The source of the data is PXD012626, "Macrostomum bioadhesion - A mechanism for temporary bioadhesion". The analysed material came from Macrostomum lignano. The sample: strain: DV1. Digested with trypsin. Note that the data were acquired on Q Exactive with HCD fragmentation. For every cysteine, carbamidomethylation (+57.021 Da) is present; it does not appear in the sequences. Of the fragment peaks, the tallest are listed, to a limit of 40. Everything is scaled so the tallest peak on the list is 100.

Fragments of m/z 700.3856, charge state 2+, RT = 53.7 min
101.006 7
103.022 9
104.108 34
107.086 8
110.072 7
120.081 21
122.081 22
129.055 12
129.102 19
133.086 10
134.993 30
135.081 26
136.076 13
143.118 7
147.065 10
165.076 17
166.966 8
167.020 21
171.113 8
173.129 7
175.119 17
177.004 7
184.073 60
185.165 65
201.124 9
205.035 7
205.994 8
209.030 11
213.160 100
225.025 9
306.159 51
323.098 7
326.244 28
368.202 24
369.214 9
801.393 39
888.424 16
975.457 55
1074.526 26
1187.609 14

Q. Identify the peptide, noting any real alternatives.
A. IVIVSSPSPVDMR (0.99)

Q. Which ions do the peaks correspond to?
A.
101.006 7 ?
103.022 9 ?
104.108 34 ?
107.086 8 ?
110.072 7 ?
120.081 21 ?
122.081 22 ?
129.055 12 ?
129.102 19 ?
133.086 10 ?
134.993 30 ?
135.081 26 ?
136.076 13 ?
143.118 7 ?
147.065 10 ?
165.076 17 ?
166.966 8 ?
167.020 21 ?
171.113 8 ?
173.129 7 ?
175.119 17 y1
177.004 7 ?
184.073 60 ?
185.165 65 a2
201.124 9 ?
205.035 7 ?
205.994 8 ?
209.030 11 ?
213.160 100 b2
225.025 9 ?
306.159 51 y2
323.098 7 ?
326.244 28 b3
368.202 24 ?
369.214 9 ?
801.393 39 y7
888.424 16 y8
975.457 55 y9
1074.526 26 y10
1187.609 14 y11

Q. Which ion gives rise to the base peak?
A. m/z 213.160, ion b2, the first 2 residues (IV), charge 1+.

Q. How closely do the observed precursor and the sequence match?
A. The calculated m/z equals 700.3843; accordingly, the error equals +1.8 ppm.

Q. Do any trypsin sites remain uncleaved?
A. No missed sites.

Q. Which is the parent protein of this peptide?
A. VWFD domain-containing protein (A0A1I8H5S9), residues 1733 to 1745; it is shared, with other genes numbering 3.